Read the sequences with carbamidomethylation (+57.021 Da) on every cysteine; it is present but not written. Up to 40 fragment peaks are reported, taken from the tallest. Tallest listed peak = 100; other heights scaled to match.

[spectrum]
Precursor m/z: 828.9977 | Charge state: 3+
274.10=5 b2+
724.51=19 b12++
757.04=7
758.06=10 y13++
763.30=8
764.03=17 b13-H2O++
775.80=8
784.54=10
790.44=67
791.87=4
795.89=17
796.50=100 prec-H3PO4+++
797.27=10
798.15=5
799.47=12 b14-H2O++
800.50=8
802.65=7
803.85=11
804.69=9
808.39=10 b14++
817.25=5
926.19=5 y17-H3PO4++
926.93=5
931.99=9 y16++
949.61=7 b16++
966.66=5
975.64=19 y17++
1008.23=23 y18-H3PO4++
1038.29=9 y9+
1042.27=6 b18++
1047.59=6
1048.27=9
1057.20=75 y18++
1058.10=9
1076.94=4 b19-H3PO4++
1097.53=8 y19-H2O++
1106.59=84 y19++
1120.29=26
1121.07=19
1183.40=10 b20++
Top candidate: SWVYSPLHYSARPAS[Phospho]DGES[Phospho]DT, 40% / SWVYS[Phospho]PLHYSARPASDGES[Phospho]DT, 20% / SWVYSPLHYS[Phospho]ARPASDGES[Phospho]DT, 10% / SWVYS[Phospho]PLHYSARPAS[Phospho]DGESDT, 10%

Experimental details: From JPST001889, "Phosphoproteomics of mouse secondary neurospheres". The material is from Mus musculus. Protease used: trypsin. Mass spectrometer used: LTQ Orbitrap. Expect fragment mass errors of up to 0.5 m/z.